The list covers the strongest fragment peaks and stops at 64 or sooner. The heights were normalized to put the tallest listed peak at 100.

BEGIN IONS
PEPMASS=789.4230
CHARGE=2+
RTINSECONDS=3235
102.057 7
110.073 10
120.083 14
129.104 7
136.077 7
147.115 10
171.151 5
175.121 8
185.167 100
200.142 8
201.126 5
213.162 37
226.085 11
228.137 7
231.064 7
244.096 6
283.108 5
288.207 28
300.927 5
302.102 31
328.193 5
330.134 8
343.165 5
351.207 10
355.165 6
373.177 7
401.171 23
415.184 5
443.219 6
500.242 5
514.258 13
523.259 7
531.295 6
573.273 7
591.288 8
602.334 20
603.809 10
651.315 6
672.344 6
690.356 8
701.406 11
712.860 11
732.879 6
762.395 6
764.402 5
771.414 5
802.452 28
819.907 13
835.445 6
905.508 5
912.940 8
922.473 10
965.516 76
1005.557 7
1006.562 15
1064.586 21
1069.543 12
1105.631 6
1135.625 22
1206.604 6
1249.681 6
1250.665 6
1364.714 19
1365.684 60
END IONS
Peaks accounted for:
  136.077 imm. Y
  175.121 y1
  185.167 a2
  201.126 int TV
  213.162 b2
  231.064 int N(deam)D
  244.096 int QD
  288.207 y2
  302.102 int N(deam)DA
  328.193 b3
  330.134 int VN(deam)D
  401.171 int VN(deam)DA
  443.219 b4
  514.258 b5
  531.295 y4
  602.334 y5
  701.406 y6
  732.879 y13++
  802.452 y7
  965.516 y8
  1064.586 y9
  1135.625 y10
  1250.665 y11
  1365.684 y12
Sequence: IVN(deam)DAVYTVAQDLR
Assignment confidence: 0.99
PTMs: deamidation on N3
Source protein: Aminopeptidase (KII88_07135, A0AB35G084)
Organism: Leuconostoc gelidum
Observed mass: 1576.831 Da
Stretches of unproven order: Q11-D12

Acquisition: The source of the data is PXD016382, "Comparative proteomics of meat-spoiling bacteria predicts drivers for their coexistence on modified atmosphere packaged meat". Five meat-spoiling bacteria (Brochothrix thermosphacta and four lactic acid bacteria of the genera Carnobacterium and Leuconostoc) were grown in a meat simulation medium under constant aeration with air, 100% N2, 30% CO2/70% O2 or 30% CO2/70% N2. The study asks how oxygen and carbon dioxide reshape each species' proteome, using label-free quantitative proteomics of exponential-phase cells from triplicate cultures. The sample: material: bacterial cells; medium: meat simulation medium; time: exponential growth phase. Digested with trypsin. Instrument: Q Exactive HF-X, HCD.